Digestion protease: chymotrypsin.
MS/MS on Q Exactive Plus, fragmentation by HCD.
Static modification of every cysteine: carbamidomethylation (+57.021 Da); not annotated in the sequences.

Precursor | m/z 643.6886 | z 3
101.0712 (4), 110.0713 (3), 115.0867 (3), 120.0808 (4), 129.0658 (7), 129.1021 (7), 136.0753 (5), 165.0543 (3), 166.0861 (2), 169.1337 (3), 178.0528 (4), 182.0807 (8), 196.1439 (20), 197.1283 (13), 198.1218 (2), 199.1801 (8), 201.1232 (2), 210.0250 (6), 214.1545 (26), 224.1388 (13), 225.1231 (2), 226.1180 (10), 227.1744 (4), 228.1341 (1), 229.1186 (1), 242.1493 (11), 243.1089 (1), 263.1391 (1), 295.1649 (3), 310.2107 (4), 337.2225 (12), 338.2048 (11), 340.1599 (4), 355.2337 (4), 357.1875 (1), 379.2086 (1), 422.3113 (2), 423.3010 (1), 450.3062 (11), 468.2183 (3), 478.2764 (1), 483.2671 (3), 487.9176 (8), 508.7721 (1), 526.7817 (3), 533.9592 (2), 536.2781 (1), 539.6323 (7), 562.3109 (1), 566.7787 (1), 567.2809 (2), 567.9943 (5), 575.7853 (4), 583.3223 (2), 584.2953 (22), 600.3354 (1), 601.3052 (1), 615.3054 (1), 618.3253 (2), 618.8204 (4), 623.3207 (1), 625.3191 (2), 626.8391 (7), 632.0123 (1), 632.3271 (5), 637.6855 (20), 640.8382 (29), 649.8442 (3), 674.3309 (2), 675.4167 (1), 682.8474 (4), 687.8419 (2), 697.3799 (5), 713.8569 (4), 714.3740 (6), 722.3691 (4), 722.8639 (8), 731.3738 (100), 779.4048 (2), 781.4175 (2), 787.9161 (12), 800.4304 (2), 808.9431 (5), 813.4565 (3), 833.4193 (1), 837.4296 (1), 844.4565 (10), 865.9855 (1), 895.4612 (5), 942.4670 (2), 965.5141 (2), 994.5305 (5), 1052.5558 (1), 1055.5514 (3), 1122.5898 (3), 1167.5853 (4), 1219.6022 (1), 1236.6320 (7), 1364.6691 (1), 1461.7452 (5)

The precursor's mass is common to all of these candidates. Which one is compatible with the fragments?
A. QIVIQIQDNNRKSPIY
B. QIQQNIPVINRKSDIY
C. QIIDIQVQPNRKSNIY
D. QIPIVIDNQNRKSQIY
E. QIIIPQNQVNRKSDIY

Choice E, QIIIPQNQVNRKSDIY.

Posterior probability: 99%
Assignments:
101.0712  a1
136.0753  Imm-Y
182.0807  y1
198.1218  int(PQ-CO)
199.1801  int(II-CO)
201.1232  int(DI-CO)
214.1545  a2
224.1388  b2-H2O
225.1231  b2-NH3
226.1180  int(PQ)
227.1744  int(II)
228.1341  int(QV)
229.1186  int(DI)
242.1493  b2
243.1089  int(QN)
295.1649  y2
337.2225  b3-H2O
338.2048  b3-NH3
340.1599  int(PQN)
355.2337  b3
450.3062  b4-H2O
468.2183  int(PQNQ)
618.8204  y10++
625.3191  y5
637.6855  p-H2O+++
674.3309  y11-NH3++
675.4167  b6-H2O
682.8474  y11++
722.3691  y12-H2O++
722.8639  y12-NH3++
731.3738  y12++
779.4048  y13-NH3++
781.4175  y6
787.9161  y13++
808.9431  b14-H2O++
844.4565  y14++
865.9855  b15-NH3++
895.4612  y7
994.5305  y8
1122.5898  y9
1219.6022  y10-NH3
1236.6320  y10
1461.7452  y12